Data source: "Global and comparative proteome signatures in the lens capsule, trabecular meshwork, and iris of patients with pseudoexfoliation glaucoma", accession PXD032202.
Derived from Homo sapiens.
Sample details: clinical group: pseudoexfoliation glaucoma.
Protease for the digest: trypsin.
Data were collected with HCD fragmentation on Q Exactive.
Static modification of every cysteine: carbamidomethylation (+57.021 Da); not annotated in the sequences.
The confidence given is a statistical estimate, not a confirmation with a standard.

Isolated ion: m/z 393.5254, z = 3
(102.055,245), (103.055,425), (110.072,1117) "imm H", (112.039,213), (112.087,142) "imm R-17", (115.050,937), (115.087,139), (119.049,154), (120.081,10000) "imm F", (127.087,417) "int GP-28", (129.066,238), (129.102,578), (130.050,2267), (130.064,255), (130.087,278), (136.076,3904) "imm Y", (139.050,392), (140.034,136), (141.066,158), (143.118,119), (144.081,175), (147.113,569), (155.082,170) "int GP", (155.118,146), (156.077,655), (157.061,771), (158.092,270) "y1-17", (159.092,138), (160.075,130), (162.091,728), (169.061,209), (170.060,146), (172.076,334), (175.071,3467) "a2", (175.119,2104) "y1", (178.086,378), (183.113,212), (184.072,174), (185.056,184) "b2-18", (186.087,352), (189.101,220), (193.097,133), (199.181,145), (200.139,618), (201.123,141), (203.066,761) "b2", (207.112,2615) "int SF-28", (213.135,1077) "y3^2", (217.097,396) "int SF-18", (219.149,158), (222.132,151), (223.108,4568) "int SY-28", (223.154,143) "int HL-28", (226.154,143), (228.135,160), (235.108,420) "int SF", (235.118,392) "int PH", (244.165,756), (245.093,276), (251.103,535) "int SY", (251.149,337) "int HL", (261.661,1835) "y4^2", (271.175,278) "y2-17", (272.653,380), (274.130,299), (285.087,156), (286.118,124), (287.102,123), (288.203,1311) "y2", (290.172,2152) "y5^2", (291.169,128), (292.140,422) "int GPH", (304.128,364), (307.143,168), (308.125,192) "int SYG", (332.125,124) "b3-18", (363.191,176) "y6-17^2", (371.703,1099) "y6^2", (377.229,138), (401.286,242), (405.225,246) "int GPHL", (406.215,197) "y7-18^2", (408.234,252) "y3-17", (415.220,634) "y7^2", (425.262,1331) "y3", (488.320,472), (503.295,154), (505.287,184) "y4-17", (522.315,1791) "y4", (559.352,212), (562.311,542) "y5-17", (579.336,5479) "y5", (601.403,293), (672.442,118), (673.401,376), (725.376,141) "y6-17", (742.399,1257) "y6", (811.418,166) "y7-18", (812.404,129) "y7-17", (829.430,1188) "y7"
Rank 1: DSFSYGPHLR, 99%
PTMs: none
Elemental formula: C53H75N15O16
Theoretical neutral mass: 1177.5516 Da
Mass error: +2.3 ppm
Explained intensity: 75%
Cleavages seen: 8 of 9
From protein: Keratocan (KERA, O60938)
Species: Homo sapiens
Observed mass: 1177.554 Da